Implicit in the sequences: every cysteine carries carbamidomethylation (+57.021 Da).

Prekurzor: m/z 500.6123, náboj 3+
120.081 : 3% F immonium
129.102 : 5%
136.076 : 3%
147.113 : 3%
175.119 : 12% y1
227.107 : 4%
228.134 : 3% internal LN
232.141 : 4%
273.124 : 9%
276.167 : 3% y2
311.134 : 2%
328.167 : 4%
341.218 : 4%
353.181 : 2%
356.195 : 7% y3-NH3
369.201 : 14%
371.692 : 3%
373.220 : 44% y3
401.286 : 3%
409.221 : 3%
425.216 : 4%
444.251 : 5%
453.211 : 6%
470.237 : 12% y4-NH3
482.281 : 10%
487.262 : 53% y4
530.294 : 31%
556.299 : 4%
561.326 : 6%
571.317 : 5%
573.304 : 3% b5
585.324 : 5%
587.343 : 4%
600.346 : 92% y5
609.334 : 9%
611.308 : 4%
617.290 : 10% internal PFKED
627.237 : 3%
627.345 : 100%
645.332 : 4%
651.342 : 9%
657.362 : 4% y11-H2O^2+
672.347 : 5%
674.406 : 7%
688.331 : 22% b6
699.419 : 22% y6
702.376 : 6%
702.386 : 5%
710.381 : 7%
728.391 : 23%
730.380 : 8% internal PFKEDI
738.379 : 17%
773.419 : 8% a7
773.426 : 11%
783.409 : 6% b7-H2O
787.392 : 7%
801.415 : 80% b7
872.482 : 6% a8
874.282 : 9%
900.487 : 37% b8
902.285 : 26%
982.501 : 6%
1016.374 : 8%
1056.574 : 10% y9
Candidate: APFKEDIVLNPTR (firm, 99%)
Elemental formula: C68H110N18O20; Precursor mass error: +0.5 ppm; Cleavages seen: 9 of 12; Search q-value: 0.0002; Protein: Regulator of chromosome condensation (CHLRE_17g742200v5, A8JEA7); Protein positions: 156-168; Residues the ladder does not order: A1-K4

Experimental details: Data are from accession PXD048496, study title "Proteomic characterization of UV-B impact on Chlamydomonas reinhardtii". Sample: Chlamydomonas reinhardtii. Recorded for this sample: material: cells, membrane-enriched pellet; treatment: UV-B; time: 16 h; medium: High Salt Medium. The sample was digested using trypsin. Acquired on Q Exactive HF.